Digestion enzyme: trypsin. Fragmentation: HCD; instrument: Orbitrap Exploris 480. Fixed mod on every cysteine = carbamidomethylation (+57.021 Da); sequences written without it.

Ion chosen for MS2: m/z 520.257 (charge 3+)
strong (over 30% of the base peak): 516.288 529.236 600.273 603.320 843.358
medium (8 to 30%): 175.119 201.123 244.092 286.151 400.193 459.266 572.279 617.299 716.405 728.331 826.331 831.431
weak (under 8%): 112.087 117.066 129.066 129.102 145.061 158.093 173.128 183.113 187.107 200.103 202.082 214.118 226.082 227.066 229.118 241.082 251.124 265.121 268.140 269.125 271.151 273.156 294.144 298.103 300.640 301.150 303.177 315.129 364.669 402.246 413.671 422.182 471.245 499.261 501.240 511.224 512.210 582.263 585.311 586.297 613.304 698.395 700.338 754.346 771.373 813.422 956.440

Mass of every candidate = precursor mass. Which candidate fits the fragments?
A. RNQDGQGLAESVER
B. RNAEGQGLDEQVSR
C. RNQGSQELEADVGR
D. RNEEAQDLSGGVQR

D: RNEEAQDLSGGVQR. Matched fragment ions of the b and y series: 2 for A, 2 for B, 2 for C and 19 for D.

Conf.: 99%
Labelled peaks: y1 175.119; y2 303.177; y3 402.246; y4 459.266; y5 516.288; y6 603.320; y7 716.405; y8 831.431; b2 271.151; b3 400.193; b4 529.236; b4++ 265.121; b5 600.273; b5++ 300.640; b6 728.331; b6++ 364.669; b7 843.358; b7++ 422.182; b8 956.440; y1-NH3 158.093; y2-NH3 286.151; y5-NH3 499.261; y6-H2O 585.311; y6-NH3 586.297; y7-H2O 698.395; y8-H2O 813.422; y9-H2O++ 471.245; b4-H2O 511.224; b4-NH3 512.210; b5-H2O 582.263; b7-NH3 826.331; b7-NH3++ 413.671; a4 501.240; a5 572.279; a6 700.338; int. SG-CO 117.066; int. SG 145.061; int. LS-CO 173.128; int. LS-H2O 183.113; int. AQ 200.103; int. LS 201.123; int. SGG 202.082; int. GGV 214.118; int. NE-H2O 226.082; int. DL 229.118; int. NE 244.092; int. SGGV 301.150; int. AQD 315.129; immonium R-NH3 112.087